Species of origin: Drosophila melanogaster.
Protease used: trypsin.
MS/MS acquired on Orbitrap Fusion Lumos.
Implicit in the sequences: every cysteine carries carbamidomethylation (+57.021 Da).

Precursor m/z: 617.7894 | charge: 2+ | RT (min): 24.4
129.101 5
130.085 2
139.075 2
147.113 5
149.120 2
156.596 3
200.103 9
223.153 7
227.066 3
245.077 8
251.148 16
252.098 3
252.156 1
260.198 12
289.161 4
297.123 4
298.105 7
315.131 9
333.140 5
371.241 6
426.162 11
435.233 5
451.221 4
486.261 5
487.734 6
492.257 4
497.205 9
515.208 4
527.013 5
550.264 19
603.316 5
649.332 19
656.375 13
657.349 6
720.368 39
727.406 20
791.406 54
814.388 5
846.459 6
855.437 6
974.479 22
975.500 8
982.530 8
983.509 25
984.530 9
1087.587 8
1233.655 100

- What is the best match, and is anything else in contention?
  EDAQAAVDLM(+15.99)R
Match confidence: 0.99

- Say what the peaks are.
  227.07 b(2)-H2O | 245.08 b(2) | 298.11 b(3)-H2O | 315.13 int DAQ | 371.24 y(3)-CH4SO | 426.16 b(4)-H2O | 435.23 y(3) | 515.21 b(5) | 550.26 y(4) | 649.33 y(5) | 656.38 y(6)-CH4SO | 720.37 y(6) | 727.41 y(7)-CH4SO | 791.41 y(7)

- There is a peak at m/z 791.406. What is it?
  Identity of m/z 791.406: y(7) - the last 7 residues (AAVDLMR), charge 1+.

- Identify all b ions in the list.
  b2 and b5.

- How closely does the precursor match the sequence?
  The calculated m/z is 617.7903, so the error is -1.4 ppm.

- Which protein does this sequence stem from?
  SD22712p (CG5377, Q8MRU8), residues 100 to 110; it is shared, with other genes numbering 1.